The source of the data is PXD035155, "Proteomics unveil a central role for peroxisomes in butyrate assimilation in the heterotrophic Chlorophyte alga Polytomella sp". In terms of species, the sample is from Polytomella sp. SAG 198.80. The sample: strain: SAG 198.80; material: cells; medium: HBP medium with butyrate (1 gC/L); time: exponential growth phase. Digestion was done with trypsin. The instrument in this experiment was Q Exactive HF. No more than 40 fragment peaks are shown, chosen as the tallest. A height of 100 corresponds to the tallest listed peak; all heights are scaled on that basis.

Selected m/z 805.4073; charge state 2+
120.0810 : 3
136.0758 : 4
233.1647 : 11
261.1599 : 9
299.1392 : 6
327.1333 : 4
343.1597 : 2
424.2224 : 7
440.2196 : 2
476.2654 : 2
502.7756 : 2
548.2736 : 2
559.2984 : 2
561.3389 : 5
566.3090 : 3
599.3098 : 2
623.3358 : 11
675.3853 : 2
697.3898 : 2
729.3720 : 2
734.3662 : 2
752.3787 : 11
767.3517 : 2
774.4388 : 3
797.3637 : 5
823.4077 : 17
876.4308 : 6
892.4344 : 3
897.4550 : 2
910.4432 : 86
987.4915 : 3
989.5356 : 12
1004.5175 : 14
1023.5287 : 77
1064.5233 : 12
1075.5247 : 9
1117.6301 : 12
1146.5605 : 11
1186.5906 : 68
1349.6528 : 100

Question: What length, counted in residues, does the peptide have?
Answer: Peptide length = 13 residues.

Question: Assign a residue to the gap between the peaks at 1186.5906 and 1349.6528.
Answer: Here the gap is 163.0622, a match for tyrosine (Y) with its residue mass of 163.0633.

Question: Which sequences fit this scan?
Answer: {"FIYYLSAEFLMGR": 0.99}

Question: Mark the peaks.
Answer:
476.2654 → y4
623.3358 → y5
752.3787 → y6
823.4077 → y7
910.4432 → y8
1023.5287 → y9
1186.5906 → y10
1349.6528 → y11
261.1599 → b2
424.2224 → b3
987.4915 → b8
734.3662 → y6-H2O
892.4344 → y8-H2O
233.1647 → a2
299.1392 → YY-CO internal
327.1333 → YY internal
440.2196 → IYY internal
120.0810 → imm F
136.0758 → imm Y

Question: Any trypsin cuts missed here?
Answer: No, none.

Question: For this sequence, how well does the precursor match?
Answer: m/z (calc) = 805.4078; error = -0.6 ppm.

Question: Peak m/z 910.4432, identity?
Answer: What appears at m/z 910.4432 is y8, namely the last 8 residues (SAEFLMGR), charge 1+.

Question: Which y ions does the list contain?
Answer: y4, y5, y6, y7, y8, y9, y10 and y11.